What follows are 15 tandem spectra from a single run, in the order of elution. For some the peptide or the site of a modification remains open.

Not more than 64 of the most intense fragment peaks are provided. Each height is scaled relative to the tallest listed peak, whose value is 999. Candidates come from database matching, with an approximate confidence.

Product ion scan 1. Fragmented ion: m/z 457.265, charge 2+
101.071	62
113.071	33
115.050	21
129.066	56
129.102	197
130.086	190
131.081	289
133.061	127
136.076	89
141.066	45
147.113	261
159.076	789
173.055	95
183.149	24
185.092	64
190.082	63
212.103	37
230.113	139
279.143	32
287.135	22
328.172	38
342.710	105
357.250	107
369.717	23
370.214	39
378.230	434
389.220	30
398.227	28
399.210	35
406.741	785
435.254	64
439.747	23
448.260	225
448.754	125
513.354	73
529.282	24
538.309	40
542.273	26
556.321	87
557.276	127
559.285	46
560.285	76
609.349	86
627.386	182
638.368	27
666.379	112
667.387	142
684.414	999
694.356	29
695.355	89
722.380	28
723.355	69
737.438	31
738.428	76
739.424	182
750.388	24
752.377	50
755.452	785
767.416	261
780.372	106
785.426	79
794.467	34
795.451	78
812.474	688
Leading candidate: TGAGNRPLK - 99%
Share of listed intensity explained: 80%
Cleavages seen: 7 of 8
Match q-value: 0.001
Ion assignments:
101.071 → internal GA-CO
129.066 → internal GA
129.102 → y1-H2O
130.086 → y1-NH3
131.081 → a2
141.066 → b2-H2O
147.113 → y1
159.076 → b2
212.103 → b3-H2O
230.113 → b3
279.143 → b6²⁺
287.135 → b4
328.172 → internal GNR
342.710 → y6²⁺
357.250 → y3
369.717 → y7-NH3²⁺
378.230 → y7²⁺
398.227 → y8-NH3²⁺
399.210 → internal AGNR
406.741 → y8²⁺
448.260 → precursor-H2O²⁺
448.754 → precursor-NH3²⁺
513.354 → y4
529.282 → a6
557.276 → b6
667.387 → y6-NH3
684.414 → y6
738.428 → y7-NH3
739.424 → a8
750.388 → b8-NH3
755.452 → y7
767.416 → b8
795.451 → y8-NH3
812.474 → y8

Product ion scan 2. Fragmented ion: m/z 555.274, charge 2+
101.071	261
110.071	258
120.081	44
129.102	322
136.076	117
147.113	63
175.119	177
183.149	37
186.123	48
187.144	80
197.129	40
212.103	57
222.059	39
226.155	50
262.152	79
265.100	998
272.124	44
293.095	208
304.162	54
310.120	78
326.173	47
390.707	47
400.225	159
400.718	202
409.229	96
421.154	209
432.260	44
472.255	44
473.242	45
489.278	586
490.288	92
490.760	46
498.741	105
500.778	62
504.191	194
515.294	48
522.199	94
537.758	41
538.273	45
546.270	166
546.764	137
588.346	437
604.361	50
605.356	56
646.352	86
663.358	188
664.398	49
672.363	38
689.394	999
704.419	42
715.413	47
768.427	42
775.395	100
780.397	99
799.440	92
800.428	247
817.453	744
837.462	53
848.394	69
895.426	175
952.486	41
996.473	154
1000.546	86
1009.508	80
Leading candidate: [Delta:H(2)C(2)]-CYQTVGKER - 90%
Share of listed intensity explained: 67%
Cleavages seen: 8 of 8
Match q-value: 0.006
Ion assignments:
101.071 → imm(Q)
136.076 → imm(Y)
175.119 → y1
186.123 → internal GK
265.100 → a2
293.095 → b2
304.162 → y2
400.225 → y7-H2O²⁺
400.718 → y7-NH3²⁺
409.229 → y7²⁺
421.154 → b3
432.260 → y3
472.255 → y4-NH3
489.278 → y4
490.760 → y8²⁺
504.191 → b4-H2O
522.199 → b4
546.270 → precursor-H2O²⁺
546.764 → precursor-NH3²⁺
588.346 → y5
672.363 → y6-NH3
689.394 → y6
799.440 → y7-H2O
800.428 → y7-NH3
817.453 → y7

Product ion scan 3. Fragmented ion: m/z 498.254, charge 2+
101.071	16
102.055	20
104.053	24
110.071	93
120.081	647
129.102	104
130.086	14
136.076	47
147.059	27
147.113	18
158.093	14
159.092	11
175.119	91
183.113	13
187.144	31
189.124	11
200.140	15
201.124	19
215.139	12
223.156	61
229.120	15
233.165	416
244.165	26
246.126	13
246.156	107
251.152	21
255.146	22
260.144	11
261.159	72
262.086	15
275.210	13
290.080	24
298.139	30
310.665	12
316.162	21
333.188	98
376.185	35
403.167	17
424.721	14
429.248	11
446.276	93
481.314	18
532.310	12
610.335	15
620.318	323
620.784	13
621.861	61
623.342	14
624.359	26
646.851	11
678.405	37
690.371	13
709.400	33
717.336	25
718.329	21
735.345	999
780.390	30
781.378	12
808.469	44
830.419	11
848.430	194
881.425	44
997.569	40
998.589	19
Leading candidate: FLDC[Propionamide]LSAR - 90%
Share of listed intensity explained: 75%
Cleavages seen: 7 of 7
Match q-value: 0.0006
Ion assignments:
120.081 → imm(F)
158.093 → y1-NH3
175.119 → y1
183.113 → internal LS-H2O
201.124 → internal LS
229.120 → internal LD
233.165 → a2
246.156 → y2
261.159 → b2
262.086 → internal DC[Propionamide]-CO
290.080 → internal DC[Propionamide]
310.665 → y5²⁺
316.162 → y3-NH3
333.188 → y3
376.185 → b3
403.167 → internal LDC[Propionamide]
424.721 → y7²⁺
429.248 → y4-NH3
446.276 → y4
620.318 → y5
717.336 → y6-H2O
735.345 → y6
830.419 → y7-H2O
848.430 → y7

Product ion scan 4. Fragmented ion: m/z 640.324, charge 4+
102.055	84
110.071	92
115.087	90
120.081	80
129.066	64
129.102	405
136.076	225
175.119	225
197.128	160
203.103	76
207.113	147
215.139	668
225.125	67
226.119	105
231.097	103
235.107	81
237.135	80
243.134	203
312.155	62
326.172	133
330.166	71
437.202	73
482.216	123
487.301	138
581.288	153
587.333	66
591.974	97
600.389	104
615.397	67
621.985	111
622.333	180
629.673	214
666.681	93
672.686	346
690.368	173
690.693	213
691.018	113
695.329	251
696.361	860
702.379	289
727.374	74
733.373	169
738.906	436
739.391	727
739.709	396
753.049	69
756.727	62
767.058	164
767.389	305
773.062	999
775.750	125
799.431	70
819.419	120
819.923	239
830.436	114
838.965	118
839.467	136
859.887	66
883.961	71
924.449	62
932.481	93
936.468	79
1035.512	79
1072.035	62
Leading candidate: HVMGGVNPQGCVVSSFKQPSTLER selected as M+1 - 90%
Share of listed intensity explained: 16%
Cleavages seen: 8 of 23
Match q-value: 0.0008
Ion assignments:
102.055 → imm(E)
110.071 → imm(H)
120.081 → imm(F)
175.119 → y1
237.135 → b2
482.216 → b5
581.288 → b6
695.329 → b7
702.379 → y6
819.419 → y15²⁺
819.923 → y15²⁺ isotope
830.436 → y7

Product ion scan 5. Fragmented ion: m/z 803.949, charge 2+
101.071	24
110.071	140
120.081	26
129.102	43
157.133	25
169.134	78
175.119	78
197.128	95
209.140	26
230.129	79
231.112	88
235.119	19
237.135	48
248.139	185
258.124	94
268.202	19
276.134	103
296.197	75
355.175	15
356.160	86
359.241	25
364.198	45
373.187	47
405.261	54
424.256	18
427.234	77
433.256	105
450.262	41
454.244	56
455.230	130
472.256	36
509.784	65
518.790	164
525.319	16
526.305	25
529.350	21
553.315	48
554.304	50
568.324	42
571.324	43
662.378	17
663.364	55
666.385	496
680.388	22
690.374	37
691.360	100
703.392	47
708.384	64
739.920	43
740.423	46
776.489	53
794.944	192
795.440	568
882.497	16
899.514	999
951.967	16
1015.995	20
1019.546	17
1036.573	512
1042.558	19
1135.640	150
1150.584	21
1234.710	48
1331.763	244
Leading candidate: QFPVVHPVC[Propionamide]AVALR - 70%
Ion assignments:
101.071 → a1
110.071 → imm(H)
120.081 → imm(F)
169.134 → internal PV-CO
175.119 → y1
197.128 → internal PV
209.140 → internal VH-CO
235.119 → internal HP
237.135 → internal VH
248.139 → a2
258.124 → b2-H2O
276.134 → b2
296.197 → internal PVV
355.175 → b3-H2O
356.160 → b3-NH3
359.241 → y3
373.187 → b3
433.256 → internal PVVH
450.262 → y8²⁺
454.244 → b4-H2O
455.230 → b4-NH3
472.256 → b4
518.790 → y9²⁺
529.350 → y5
553.315 → b5-H2O
568.324 → y10²⁺
571.324 → b5
666.385 → y12²⁺
680.388 → a6
690.374 → b6-H2O
691.360 → b6-NH3
703.392 → y6
708.384 → b6
739.920 → y13²⁺
740.423 → y13²⁺ isotope
794.944 → precursor-H2O²⁺
795.440 → precursor-NH3²⁺
899.514 → y8
1019.546 → y9-NH3
1036.573 → y9
1135.640 → y10
1234.710 → y11
1331.763 → y12

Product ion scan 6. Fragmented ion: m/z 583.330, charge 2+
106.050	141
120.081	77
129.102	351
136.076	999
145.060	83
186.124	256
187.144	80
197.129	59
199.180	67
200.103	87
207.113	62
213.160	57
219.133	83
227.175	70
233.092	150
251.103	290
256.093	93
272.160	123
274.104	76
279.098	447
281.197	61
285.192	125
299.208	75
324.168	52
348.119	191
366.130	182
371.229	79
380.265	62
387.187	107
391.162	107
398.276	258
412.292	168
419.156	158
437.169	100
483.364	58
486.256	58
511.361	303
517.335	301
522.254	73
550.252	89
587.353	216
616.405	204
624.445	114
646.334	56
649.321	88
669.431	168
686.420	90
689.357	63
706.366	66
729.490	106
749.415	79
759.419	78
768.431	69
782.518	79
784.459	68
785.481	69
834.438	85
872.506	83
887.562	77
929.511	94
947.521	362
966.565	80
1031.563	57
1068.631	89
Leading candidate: YDSALVGKLIS - 99%
Share of listed intensity explained: 65%
Cleavages seen: 8 of 10
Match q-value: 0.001
Ion assignments:
106.050 → y1
136.076 → imm(Y)
186.124 → internal GK
199.180 → internal LI-CO
213.160 → internal LV
219.133 → y2
227.175 → internal LI
251.103 → a2
256.093 → internal DSA-H2O
272.160 → internal SAL
274.104 → internal DSA
279.098 → b2
285.192 → internal VGK
299.208 → internal GKL
348.119 → b3-H2O
366.130 → b3
371.229 → internal SALV
387.187 → internal DSAL
398.276 → internal LVGK
412.292 → internal GKLI
419.156 → b4-H2O
437.169 → b4
517.335 → y5
522.254 → a5
550.252 → b5
616.405 → y6
649.321 → b6
729.490 → y7
782.518 → y8-H2O
834.438 → b8
887.562 → y9
929.511 → b9-H2O
947.521 → b9

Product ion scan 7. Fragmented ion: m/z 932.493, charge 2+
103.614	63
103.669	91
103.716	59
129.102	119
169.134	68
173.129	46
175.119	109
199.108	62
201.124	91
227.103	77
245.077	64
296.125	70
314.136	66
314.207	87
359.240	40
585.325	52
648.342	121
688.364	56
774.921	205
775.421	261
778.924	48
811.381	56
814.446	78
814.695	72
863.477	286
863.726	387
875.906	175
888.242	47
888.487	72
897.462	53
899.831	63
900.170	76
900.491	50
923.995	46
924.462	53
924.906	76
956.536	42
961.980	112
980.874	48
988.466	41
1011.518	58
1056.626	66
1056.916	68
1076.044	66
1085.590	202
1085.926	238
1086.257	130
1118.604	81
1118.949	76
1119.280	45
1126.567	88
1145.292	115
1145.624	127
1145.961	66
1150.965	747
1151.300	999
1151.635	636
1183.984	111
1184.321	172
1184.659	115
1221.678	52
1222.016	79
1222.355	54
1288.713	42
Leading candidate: unknown

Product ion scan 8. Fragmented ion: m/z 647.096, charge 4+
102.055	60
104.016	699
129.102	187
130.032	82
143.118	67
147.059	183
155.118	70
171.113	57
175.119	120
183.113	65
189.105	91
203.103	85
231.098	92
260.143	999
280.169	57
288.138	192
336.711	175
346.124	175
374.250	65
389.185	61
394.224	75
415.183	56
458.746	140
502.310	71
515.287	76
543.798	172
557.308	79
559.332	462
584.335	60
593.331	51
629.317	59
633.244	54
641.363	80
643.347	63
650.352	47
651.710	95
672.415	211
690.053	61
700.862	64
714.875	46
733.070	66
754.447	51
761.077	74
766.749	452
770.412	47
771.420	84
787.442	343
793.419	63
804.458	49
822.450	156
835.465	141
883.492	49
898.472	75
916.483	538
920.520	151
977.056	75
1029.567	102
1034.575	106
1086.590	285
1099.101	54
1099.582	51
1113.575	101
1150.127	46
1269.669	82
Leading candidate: C[Propionamide]ITEDLGIKLENVGIEDLGQAKR - 75%
Ion assignments:
102.055 → imm(E)
143.118 → internal LG-CO
147.059 → a1
171.113 → internal LG
175.119 → y1
203.103 → internal TE-CO
231.098 → internal TE
260.143 → a2
280.169 → y5²⁺
288.138 → b2
336.711 → y6²⁺
346.124 → internal TED
374.250 → y3
389.185 → b3
394.224 → y7²⁺
415.183 → internal EDLG
458.746 → y8²⁺
502.310 → y4
515.287 → y9²⁺
543.798 → y10²⁺
557.308 → y15³⁺
559.332 → y5
593.331 → y11²⁺
650.352 → y12²⁺
651.710 → y18³⁺
672.415 → y6
690.053 → y19³⁺
700.862 → b12²⁺
714.875 → y13²⁺
733.070 → y20³⁺
766.749 → y21³⁺
770.412 → y7-NH3
771.420 → y14²⁺
787.442 → y7
835.465 → y15²⁺
883.492 → y16-NH3²⁺
898.472 → y8-H2O
916.483 → y8
920.520 → y17²⁺
977.056 → y18²⁺
1029.567 → y9
1034.575 → y19²⁺
1086.590 → y10
1099.101 → y20²⁺

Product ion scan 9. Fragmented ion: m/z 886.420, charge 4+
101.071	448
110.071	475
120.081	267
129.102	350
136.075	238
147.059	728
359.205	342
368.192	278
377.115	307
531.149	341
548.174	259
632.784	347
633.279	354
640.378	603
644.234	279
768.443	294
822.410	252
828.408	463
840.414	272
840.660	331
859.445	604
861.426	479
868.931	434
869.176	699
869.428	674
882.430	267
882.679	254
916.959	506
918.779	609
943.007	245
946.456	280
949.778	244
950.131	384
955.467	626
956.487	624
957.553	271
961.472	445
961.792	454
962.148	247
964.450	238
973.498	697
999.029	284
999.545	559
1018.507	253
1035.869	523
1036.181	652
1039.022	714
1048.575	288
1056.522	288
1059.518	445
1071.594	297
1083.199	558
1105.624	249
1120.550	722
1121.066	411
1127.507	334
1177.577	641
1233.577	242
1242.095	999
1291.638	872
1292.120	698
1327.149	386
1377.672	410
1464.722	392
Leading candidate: SDC[Propionamide]NGLQTAVENYMLDNGRVPVAWSSREMTK - 40%
Ion assignments:
101.071 → imm(Q)
129.102 → y1-H2O
136.075 → imm(Y)
377.115 → b3
531.149 → b5-NH3
548.174 → b5
644.234 → b6-NH3
828.408 → y21³⁺
859.445 → y15²⁺
861.426 → y22³⁺
916.959 → y16²⁺
918.779 → y24³⁺
961.472 → y25³⁺
973.498 → y17²⁺
1039.022 → y18²⁺
1120.550 → y19²⁺
1177.577 → y20²⁺
1233.577 → y21-NH3²⁺
1242.095 → y21²⁺
1291.638 → y11
1327.149 → y23²⁺
1377.672 → y24²⁺

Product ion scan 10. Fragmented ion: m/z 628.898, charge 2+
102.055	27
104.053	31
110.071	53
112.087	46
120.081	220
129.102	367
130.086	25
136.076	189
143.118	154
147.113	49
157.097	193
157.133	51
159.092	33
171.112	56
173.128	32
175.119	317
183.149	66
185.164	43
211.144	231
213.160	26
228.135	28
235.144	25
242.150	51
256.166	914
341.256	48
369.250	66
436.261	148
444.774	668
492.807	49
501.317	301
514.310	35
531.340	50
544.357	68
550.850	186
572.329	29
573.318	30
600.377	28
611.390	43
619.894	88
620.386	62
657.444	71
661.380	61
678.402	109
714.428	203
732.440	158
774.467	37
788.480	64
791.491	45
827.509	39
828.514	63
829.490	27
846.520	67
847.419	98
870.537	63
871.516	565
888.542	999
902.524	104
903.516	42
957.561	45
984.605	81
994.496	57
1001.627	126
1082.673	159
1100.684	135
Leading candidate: GVVLPLFSLRR - 99%
Share of listed intensity explained: 79%
Cleavages seen: 7 of 10
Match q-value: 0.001
Ion assignments:
112.087 → imm(R-NH3)
120.081 → imm(F)
129.102 → a2
157.097 → b2
175.119 → y1
183.149 → internal LP-CO
185.164 → internal VL-CO
211.144 → internal LP
213.160 → internal VL
256.166 → b3
341.256 → a4
369.250 → b4
436.261 → y7-NH3²⁺
444.774 → y7²⁺
492.807 → y8-NH3²⁺
501.317 → y8²⁺
514.310 → y4-NH3
531.340 → y4
550.850 → y9²⁺
619.894 → precursor-H2O²⁺
620.386 → precursor-NH3²⁺
661.380 → y5-NH3
678.402 → y5
714.428 → internal PLFSLR
774.467 → y6-NH3
791.491 → y6
870.537 → y7-H2O
871.516 → y7-NH3
888.542 → y7
984.605 → y8-NH3
1001.627 → y8
1082.673 → b10
1100.684 → y9

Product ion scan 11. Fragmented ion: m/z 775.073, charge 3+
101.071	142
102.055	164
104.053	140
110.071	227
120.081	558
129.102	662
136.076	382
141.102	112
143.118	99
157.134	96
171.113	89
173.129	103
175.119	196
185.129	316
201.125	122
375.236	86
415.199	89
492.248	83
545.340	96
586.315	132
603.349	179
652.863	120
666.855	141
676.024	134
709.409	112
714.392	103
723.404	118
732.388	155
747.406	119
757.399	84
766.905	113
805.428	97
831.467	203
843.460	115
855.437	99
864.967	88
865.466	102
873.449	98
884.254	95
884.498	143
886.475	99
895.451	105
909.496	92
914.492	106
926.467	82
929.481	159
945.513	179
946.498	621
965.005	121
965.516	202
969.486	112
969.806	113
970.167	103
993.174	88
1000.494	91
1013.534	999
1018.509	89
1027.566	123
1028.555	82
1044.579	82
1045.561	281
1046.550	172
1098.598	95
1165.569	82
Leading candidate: SGISFPEGATAFLVN[Deamidated]GNSSLVVR - 85%
Share of listed intensity explained: 24%
Cleavages seen: 6 of 22
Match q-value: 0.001
Ion assignments:
102.055 → imm(E)
120.081 → imm(F)
175.119 → y1
492.248 → b5
831.467 → y8
929.481 → y9-NH3
946.498 → y9
1027.566 → y10-H2O
1028.555 → y10-NH3
1045.561 → y10
1165.569 → b12

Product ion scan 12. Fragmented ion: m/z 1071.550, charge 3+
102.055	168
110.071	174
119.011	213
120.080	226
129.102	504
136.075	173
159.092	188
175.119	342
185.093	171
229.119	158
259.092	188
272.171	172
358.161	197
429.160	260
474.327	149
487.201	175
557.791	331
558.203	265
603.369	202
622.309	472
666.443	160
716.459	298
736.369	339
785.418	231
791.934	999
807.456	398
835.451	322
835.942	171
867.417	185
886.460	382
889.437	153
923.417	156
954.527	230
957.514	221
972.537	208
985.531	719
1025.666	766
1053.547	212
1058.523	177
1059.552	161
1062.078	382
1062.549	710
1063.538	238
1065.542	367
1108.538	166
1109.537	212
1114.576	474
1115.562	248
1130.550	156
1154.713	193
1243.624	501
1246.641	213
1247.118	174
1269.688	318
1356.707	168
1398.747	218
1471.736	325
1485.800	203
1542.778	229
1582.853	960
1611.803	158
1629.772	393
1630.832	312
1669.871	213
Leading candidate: LLDRDATTVEELDASPSEDEPLVLELTLK selected as M+1 - 90%
Share of listed intensity explained: 62%
Cleavages seen: 16 of 28
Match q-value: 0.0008
Ion assignments:
102.055 → imm(E)
129.102 → y1-H2O
185.093 → internal SP
229.119 → internal LD
259.092 → internal EE
358.161 → internal VEE
429.160 → internal PSED
474.327 → y4
487.201 → internal EELD
557.791 → b10²⁺
558.203 → internal PSEDE
603.369 → y5
622.309 → b11²⁺
716.459 → y6
736.369 → b13²⁺
785.418 → b7
791.934 → y14²⁺
835.451 → y15²⁺
886.460 → b8
985.531 → b9
1025.666 → y9
1065.542 → precursor-NH3³⁺
1114.576 → b10
1154.713 → y10
1243.624 → b11
1356.707 → b12
1398.747 → y12
1471.736 → b13
1485.800 → y13
1542.778 → b14
1582.853 → y14
1611.803 → b15-H2O
1629.772 → b15
1669.871 → y15

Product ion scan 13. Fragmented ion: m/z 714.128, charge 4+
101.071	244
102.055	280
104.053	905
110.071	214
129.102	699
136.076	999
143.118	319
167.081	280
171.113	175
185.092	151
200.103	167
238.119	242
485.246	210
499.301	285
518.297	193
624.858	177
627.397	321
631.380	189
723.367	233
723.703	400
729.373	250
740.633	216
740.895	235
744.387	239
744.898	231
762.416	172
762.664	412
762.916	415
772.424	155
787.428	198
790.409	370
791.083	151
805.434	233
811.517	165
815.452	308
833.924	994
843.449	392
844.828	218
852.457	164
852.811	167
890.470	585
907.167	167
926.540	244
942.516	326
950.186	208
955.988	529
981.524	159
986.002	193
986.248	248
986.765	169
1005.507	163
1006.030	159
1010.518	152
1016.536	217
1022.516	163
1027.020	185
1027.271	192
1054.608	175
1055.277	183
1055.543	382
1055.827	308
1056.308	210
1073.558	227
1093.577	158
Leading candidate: ANWKPFVVMLSSEDYKLIEEAARR selected as M+1 - 90%
Share of listed intensity explained: 38%
Cleavages seen: 7 of 23
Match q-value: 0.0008
Ion assignments:
102.055 → imm(E)
104.053 → imm(M)
136.076 → imm(Y)
624.858 → y10²⁺
744.387 → b6
790.409 → y13²⁺
815.452 → a7
833.924 → y14²⁺
843.449 → b7
890.470 → y15²⁺
942.516 → b8
955.988 → y16²⁺
1005.507 → y17²⁺
1055.543 → b9-H2O
1073.558 → b9

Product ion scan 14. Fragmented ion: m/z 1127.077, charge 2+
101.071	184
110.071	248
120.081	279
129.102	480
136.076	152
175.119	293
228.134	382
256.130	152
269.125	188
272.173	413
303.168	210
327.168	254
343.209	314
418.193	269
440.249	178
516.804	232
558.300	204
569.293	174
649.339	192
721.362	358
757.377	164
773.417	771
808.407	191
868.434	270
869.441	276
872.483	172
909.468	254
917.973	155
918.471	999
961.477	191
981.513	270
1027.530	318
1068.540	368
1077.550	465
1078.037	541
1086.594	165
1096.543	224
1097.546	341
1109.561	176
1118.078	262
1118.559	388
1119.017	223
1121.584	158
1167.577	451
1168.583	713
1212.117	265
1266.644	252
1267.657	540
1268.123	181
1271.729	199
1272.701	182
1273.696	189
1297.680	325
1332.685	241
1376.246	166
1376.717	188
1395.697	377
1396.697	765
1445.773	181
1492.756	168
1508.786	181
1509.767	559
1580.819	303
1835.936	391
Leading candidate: SSGVSPGTAIEVADLFYNTPAR selected as M+1 - 90%
Share of listed intensity explained: 46%
Cleavages seen: 14 of 21
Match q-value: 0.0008
Ion assignments:
120.081 → imm(F)
136.076 → imm(Y)
175.119 → y1
256.130 → internal PGT
327.168 → internal PGTA
343.209 → y3
418.193 → b5
440.249 → internal PGTAI
558.300 → y5
569.293 → internal PGTAIE
721.362 → y6
868.434 → y7
869.441 → y16²⁺
909.468 → y17-NH3²⁺
917.973 → y17²⁺
918.471 → y17²⁺ isotope
961.477 → y18²⁺
981.513 → y8
1096.543 → y9
1097.546 → y9 isotope
1167.577 → y10
1168.583 → y10 isotope
1266.644 → y11
1267.657 → y11 isotope
1395.697 → y12
1396.697 → y12 isotope
1508.786 → y13

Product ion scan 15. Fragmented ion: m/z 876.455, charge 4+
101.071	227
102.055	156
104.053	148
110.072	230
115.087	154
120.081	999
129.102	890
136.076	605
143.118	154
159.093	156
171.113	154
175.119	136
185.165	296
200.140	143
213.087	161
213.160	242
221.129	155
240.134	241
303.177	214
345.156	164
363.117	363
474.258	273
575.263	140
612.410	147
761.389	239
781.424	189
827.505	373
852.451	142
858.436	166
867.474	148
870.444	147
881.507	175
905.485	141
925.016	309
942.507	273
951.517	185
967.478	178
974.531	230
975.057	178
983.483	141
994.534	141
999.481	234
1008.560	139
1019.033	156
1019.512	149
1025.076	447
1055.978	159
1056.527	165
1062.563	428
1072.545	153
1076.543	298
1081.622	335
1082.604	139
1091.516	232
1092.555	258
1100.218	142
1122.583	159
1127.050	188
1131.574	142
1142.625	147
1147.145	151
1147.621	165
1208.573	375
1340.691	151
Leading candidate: C[Propionamide]GMLVTFGGDGTMLTVSSLAAMHRVPLAGVNLGR - 40%
Ion assignments:
104.053 → imm(M)
110.072 → imm(H)
120.081 → imm(F)
175.119 → y1
363.117 → b3
575.263 → b5
881.507 → y17²⁺
925.016 → y18²⁺
974.531 → y19²⁺
1025.076 → y20²⁺
1081.622 → y21²⁺
1147.145 → y22²⁺
1340.691 → y27²⁺

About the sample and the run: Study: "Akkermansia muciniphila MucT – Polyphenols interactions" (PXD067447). Organism(s): Akkermansia muciniphila ATCC BAA-835. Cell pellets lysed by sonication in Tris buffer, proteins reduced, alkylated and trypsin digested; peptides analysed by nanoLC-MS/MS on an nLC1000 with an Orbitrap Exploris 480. Proteolysis was carried out with trypsin. Instrument: Orbitrap Exploris 480 (fragmentation by HCD).